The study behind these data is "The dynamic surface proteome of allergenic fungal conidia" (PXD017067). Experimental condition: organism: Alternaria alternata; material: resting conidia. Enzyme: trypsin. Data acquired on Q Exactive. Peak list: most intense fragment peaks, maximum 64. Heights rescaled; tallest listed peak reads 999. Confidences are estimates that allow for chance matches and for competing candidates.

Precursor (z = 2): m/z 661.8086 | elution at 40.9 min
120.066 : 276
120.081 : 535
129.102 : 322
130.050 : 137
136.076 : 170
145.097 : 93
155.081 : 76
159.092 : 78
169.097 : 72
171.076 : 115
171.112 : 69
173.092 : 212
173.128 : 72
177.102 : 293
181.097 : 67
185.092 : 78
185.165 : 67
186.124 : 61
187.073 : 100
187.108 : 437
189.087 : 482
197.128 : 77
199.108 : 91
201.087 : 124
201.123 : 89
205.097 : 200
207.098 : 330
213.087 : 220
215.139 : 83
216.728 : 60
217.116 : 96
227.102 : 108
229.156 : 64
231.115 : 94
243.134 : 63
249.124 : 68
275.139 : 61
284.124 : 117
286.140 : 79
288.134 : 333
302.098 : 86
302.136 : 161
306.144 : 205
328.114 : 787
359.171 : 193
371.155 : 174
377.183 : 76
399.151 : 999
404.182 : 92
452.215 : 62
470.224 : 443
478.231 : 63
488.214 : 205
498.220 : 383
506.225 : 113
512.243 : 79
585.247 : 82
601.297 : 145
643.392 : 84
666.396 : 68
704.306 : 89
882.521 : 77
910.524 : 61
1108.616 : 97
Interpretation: GFTAEIPDDAVST (confidence 0.99)
Molecular formula: C57H87N13O23
Explained intensity: 56%
From protein: Uncharacterized protein (AA0117_g4652, A0A177DH90)
Neutral mass: 1321.603 Da
Cleavage: one end was not made by the enzyme
Annotation: {"120.066": "y_1", "207.098": "y_2", "704.306": "y_7", "205.097": "b_2", "306.144": "b_3", "377.183": "b_4", "506.225": "b_5", "189.087": "y_2-H2O", "288.134": "b_3-H2O", "359.171": "b_4-H2O", "488.214": "b_5-H2O", "601.297": "b_6-H2O", "177.102": "a_2", "478.231": "a_5", "284.124": "internal TAE-H2O", "286.140": "internal DAV", "302.098": "internal DDA", "302.136": "internal TAE", "328.114": "internal PDD", "399.151": "internal PDDA", "498.220": "internal PDDAV", "120.081": "imm F"}